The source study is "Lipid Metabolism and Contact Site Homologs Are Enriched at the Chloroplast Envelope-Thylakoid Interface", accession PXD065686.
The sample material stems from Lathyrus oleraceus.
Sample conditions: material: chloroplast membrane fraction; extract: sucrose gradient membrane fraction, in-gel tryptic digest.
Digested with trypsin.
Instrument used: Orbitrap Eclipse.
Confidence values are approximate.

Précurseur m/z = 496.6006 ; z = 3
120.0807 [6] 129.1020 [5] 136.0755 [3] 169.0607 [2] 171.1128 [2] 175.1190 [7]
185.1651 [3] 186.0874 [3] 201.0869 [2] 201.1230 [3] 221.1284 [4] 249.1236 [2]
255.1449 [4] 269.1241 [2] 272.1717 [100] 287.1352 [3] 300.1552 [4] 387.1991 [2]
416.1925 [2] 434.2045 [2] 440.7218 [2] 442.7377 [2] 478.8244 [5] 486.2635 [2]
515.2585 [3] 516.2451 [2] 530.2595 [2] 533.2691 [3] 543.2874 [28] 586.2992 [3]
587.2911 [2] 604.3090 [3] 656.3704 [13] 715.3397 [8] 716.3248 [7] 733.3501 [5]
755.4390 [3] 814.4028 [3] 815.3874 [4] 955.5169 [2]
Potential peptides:
1) ANTFVAEVLGVDPR (almost certain)
Precursor error: +1.3 ppm | Matched intensity: 91% | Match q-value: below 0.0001 | Observed mass: 1486.780 Da
Labelled peaks: 175.1190 (y1 +R); 272.1717 (y2 +P); 387.1991 (y3 +D); 486.2635 (y4 +V); 543.2874 (y5 +G); 656.3704 (y6 +L); 755.4390 (y7 +V); 442.7377 (y8++ +E); 955.5169 (y9 +A); 186.0874 (b2 +AN); 287.1352 (b3 +T); 434.2045 (b4 +F); 533.2691 (b5 +V); 604.3090 (b6 +A); 733.3501 (b7 +E); 255.1449 (y2-NH3); 169.0607 (b2-NH3); 269.1241 (b3-H2O); 416.1925 (b4-H2O); 515.2585 (b5-H2O); 516.2451 (b5-NH3); 586.2992 (b6-H2O); 587.2911 (b6-NH3); 715.3397 (b7-H2O); 716.3248 (b7-NH3); 814.4028 (b8-H2O); 815.3874 (b8-NH3); 171.1128 (int. VA); 201.0869 (int. AE); 221.1284 (int. TF-CO); 249.1236 (int. TF); 300.1552 (int. VAE); 120.0807 (imm F)